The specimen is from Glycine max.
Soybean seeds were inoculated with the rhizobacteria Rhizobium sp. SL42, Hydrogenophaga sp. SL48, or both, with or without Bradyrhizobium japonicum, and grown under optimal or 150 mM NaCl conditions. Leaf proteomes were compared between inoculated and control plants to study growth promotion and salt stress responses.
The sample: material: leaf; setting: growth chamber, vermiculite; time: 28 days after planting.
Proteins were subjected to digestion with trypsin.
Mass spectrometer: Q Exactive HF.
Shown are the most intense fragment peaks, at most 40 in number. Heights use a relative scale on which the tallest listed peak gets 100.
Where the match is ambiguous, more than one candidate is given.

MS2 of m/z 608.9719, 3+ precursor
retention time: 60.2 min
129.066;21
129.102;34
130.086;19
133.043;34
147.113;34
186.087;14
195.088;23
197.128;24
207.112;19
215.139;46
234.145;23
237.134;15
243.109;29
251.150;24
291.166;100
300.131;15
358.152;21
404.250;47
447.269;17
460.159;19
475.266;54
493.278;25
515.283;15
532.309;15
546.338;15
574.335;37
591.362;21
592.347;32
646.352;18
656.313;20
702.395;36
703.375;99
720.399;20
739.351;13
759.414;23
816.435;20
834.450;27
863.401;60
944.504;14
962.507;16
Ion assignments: y1 +K = 147.113, y2 +S = 234.145, y3 +G = 291.166, y4 +I = 404.250, y5 +Q = 532.309, y6 +N = 646.352, y7 +G = 703.375, y8 +C[Carbamidomethyl] = 863.401, b4 = 493.278, b5 +V = 592.347, b6 +Q = 720.399, b8 +GG = 834.450, b9 +Q = 962.507, y1-H2O = 129.102, y1-NH3 = 130.086, y5-NH3 = 515.283, b4-H2O = 475.266, b5-H2O = 574.335, b6-H2O = 702.395, b7-H2O = 759.414, b8-H2O = 816.435, b9-H2O = 944.504, a2 = 215.139, internal QG = 186.087, internal HV = 237.134, internal NQ = 243.109, internal LH = 251.150, internal GNQ = 300.131, internal QC[Carbamidomethyl]GN = 460.159, Imm-C(cam) = 133.043
Matches: {"EILHVQGGQC[Carbamidomethyl]GNQIGSK": "99%"}
Modifications: carbamidomethylation on C10
Monoisotopic mass: 1823.8948 Da
Intensity explained: 83%
Bond coverage: 12 of 16
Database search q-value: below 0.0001
Observed mass: 1823.894 Da
Stretches of unproven order: E1-H4